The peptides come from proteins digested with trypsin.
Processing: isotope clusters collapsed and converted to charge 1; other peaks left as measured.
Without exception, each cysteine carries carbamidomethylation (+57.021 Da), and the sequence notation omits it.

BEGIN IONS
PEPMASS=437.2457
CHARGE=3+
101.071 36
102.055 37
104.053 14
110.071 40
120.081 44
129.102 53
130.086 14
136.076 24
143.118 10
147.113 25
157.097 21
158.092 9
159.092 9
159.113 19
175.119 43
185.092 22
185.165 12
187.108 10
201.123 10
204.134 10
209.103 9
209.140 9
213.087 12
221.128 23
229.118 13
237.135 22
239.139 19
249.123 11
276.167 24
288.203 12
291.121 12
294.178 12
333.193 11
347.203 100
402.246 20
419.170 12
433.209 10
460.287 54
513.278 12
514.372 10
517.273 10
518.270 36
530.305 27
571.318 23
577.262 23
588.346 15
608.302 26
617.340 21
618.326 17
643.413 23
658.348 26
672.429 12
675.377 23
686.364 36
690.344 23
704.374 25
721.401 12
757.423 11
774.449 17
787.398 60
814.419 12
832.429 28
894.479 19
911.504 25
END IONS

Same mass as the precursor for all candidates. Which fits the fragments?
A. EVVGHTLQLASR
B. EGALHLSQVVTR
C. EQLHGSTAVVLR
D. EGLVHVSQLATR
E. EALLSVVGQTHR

D fits best. The number of matched b and y ions is 3 for A, 2 for B, 2 for C, 8 for D and 1 for E.

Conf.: near certain
Ions assigned: {"101.07": "imm. Q", "102.06": "a1", "110.07": "imm. H", "158.09": "y1-NH3", "159.11": "int VS-CO", "175.12": "y1", "187.11": "int VS", "209.14": "int VH-CO", "237.14": "int VH", "276.17": "y2", "347.20": "y3", "460.29": "y4", "518.27": "b5-H2O", "571.32": "y5-NH3", "588.35": "y5", "617.34": "b6-H2O", "658.35": "y6-NH3", "675.38": "y6", "704.37": "b7-H2O", "757.42": "y7-NH3", "774.45": "y7", "832.43": "b8-H2O", "894.48": "y8-NH3", "911.50": "y8"}